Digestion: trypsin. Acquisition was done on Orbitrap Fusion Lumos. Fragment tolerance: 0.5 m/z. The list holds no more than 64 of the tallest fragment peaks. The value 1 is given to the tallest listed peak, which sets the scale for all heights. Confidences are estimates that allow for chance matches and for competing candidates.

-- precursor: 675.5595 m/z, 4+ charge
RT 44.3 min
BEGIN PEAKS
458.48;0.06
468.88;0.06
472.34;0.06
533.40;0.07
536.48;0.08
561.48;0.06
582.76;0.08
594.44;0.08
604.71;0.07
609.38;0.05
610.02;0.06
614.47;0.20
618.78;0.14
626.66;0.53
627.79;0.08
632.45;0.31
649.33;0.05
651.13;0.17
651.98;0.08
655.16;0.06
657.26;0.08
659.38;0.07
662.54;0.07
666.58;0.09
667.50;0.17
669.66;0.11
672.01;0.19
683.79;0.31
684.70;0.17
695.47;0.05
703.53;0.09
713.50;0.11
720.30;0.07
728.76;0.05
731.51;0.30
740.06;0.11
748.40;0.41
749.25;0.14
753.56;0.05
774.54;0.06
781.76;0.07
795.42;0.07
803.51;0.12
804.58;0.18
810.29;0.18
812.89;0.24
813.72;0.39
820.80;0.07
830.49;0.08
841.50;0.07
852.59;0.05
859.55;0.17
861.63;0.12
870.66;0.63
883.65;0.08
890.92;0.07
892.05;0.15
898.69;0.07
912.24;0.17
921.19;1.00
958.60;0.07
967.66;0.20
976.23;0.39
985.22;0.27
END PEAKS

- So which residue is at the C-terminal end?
  The residue is arginine (R).

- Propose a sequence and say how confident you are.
  KITDSSVQTDEEDGEEHFYASRR
Confidence: very strong

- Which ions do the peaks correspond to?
  * 458.48 = b4
* 614.47 = b6-H2O or y15(3+)
* 626.66 = y10(2+)
* 632.45 = b6
* 657.26 = y16(3+)
* 667.50 = b12(2+)
* 683.79 = y11(2+) or b18(3+)
* 731.51 = b7
* 748.40 = y12(2+) or y19(3+)
* 753.56 = b14(2+)
* 812.89 = y13(2+)
* 841.50 = b8-H2O
* 859.55 = b8
* 870.66 = y14(2+)
* 921.19 = y15(2+)
* 985.22 = y16(2+)